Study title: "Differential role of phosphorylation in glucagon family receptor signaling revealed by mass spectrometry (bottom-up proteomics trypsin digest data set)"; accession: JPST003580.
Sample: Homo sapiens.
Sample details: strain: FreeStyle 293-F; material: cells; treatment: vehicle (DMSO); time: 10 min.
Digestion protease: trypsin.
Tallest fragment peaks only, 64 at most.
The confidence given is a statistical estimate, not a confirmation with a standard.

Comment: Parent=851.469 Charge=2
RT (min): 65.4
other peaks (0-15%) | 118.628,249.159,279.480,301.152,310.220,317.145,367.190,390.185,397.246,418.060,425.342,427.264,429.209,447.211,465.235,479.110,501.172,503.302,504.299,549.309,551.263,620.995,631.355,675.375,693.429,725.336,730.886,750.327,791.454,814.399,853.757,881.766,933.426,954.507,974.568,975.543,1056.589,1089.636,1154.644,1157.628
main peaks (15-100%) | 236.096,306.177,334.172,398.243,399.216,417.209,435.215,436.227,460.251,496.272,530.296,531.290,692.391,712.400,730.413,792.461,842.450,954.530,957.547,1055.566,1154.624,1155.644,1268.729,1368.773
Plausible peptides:
- [Carbamidomethyl]-LYTLVTYVPVTTFK | 70%
Neutral mass: 1700.923 Da
Identified fragments: 496.272 y4, 692.391 y6, 791.454 y7, 954.530 y8, 1055.566 y9, 1154.644 y10, 1368.773 y12, 334.172 b2, 435.215 b3, 675.375 y6-17, 417.209 b3-18, 530.296 b4-18, 730.413 b6-18, 306.177 a2, 842.450 parent-18^2+